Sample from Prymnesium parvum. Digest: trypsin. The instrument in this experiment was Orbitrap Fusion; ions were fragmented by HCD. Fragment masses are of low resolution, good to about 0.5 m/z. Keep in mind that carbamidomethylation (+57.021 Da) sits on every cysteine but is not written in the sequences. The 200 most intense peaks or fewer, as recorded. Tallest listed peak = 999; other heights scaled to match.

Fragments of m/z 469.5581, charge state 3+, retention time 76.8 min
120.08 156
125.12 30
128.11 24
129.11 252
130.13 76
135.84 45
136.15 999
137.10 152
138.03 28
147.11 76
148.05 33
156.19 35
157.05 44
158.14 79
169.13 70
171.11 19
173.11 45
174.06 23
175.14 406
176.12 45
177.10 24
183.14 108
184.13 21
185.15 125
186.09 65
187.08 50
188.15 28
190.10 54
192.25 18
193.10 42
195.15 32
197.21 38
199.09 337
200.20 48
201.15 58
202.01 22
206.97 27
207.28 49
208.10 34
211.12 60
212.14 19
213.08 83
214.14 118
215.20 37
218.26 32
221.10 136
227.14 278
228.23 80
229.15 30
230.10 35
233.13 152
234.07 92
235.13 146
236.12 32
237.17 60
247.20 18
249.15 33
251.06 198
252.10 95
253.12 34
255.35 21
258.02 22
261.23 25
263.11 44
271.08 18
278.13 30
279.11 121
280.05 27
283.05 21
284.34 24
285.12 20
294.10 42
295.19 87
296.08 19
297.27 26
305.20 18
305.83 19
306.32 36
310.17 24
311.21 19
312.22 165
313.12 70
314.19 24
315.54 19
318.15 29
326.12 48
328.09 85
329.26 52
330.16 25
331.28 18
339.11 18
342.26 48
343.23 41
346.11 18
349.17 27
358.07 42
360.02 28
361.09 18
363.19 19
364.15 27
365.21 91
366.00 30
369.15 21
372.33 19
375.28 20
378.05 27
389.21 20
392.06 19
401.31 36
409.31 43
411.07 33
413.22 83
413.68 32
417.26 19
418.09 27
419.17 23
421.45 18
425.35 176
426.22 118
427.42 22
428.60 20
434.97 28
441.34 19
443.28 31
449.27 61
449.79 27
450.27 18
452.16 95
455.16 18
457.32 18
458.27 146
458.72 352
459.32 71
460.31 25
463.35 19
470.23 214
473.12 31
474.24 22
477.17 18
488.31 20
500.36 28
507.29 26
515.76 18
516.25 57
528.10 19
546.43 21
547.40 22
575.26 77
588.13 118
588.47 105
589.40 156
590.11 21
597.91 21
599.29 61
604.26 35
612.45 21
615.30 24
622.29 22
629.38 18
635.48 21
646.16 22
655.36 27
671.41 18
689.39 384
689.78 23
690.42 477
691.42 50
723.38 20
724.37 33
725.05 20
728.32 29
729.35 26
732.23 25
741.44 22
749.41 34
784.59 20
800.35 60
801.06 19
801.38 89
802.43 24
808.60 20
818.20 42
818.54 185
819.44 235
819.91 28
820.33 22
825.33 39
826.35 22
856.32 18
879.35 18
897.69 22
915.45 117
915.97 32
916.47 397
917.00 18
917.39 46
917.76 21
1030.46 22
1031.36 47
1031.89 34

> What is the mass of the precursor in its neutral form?
That works out to 1405.652 Da: (m/z − 1.00728) × 3.

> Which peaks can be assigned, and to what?
y1 at 175.14, y2 at 312.22, y3 at 425.35, y4 at 588.47, y5 at 689.39, y6 at 818.54, y7 at 915.45, y7++ at 458.72, b3 at 214.14, b6 at 589.40, b8 at 819.44, b6++ or y2-NH3 at 295.19, b8-H2O or y6-NH3 at 801.38, Y immonium at 136.15

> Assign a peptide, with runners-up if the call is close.
GGVYDPETYLHR - almost certain, 99%

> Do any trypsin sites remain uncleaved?
There are none.

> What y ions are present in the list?
y1, y2, y3, y4, y5, y6 and y7.

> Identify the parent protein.
RNA helicase (AB1Y20_022348, A0AB34JFY1), residues 395 to 406.